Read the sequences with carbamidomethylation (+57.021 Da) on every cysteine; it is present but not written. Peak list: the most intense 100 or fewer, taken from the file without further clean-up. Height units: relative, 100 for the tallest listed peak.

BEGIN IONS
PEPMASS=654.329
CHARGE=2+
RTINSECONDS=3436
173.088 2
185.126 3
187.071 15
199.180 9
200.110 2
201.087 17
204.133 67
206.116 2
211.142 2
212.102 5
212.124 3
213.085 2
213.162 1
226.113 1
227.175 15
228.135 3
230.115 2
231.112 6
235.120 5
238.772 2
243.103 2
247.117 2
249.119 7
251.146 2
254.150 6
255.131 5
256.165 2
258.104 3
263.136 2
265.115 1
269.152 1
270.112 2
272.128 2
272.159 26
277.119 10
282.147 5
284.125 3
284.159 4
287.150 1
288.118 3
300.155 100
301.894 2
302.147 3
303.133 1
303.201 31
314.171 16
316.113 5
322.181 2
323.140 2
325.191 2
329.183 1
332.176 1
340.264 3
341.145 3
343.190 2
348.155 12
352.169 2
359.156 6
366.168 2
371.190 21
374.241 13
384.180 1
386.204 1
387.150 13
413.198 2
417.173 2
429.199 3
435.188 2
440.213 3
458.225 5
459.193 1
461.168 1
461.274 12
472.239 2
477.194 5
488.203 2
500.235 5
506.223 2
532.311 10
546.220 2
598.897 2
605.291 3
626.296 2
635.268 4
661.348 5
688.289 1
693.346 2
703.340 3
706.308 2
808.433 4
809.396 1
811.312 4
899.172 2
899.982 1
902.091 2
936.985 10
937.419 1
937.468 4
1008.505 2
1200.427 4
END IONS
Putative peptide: DAIAQ(+0.98)FEASAVGK
Assignment confidence: confident
Modified residues: deamidation on Q5
Monoisotopic mass: 1306.6405 Da
Order taken from the database: D1-A2, G12-K13
Peak assignments:
- 187.071: b2
- 201.087: int(AQ(+0.98))
- 204.133: y2
- 212.102: int(ASA-H2O)
- 228.135: int(AVG)
- 230.115: int(ASA)
- 256.165: int(AIA)
- 272.159: a3
- 277.119: int(Q(+0.98)F)
- 282.147: b3-H2O
- 288.118: int(EAS)
- 300.155: b3
- 303.201: y3
- 314.171: int(IAQ(+0.98))
- 322.181: y7-H2O++
- 329.183: int(ASAV)
- 348.155: int(AQ(+0.98)F)
- 359.156: int(EASA)
- 371.190: b4
- 374.241: y4
- 435.188: int(FEAS)
- 461.274: y5
- 472.239: a5
- 477.194: int(AQ(+0.98)FE)
- 500.235: b5
- 532.311: y6
- 661.348: y7
- 808.433: y8
- 937.468: y9
- 1008.505: y10

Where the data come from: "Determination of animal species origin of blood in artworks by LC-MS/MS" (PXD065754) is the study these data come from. The sample: extract: tryptic peptide digest. Digest: trypsin. Measured on timsTOF HT.